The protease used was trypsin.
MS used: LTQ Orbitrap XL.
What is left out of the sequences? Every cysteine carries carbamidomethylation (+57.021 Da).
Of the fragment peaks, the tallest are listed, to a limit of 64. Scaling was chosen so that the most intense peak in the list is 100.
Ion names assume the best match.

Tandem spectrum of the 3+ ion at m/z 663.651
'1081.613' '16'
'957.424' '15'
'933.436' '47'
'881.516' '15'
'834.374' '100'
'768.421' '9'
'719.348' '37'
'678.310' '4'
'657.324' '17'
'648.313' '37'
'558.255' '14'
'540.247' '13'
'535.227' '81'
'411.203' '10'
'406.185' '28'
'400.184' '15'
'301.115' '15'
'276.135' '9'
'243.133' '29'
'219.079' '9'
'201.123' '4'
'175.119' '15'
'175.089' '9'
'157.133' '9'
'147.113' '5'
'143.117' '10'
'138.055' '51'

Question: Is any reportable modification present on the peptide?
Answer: No.

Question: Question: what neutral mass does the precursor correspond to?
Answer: A neutral mass of 1987.931 Da follows from (m/z − 1.00728) × 3.

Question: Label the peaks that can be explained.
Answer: y1 (175.12), int. LE (243.13), int. GQD (301.12), int. VGQD (400.18), y3 (406.19), b3-H2O (411.20), y4 (535.23), b4-H2O (540.25), b4 (558.26), y5 (648.31), b5 (657.32), y6 (719.35), y7 (834.37), y8 (933.44), b8 (957.42)

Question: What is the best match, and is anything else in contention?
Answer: EWLEVGQDVVDAIEACR, 99%

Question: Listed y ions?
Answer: y1, y3, y4, y5, y6, y7 and y8.

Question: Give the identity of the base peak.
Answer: You are looking at y7 at m/z 834.374, which corresponds to the last 7 residues (DAIEACR), charge 1+.

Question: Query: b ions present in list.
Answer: b4, b5 and b8.

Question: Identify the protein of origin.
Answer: S-adenosylmethionine:tRNA ribosyltransferase-isomerase (queA, Q88PL8), residues 224 to 240.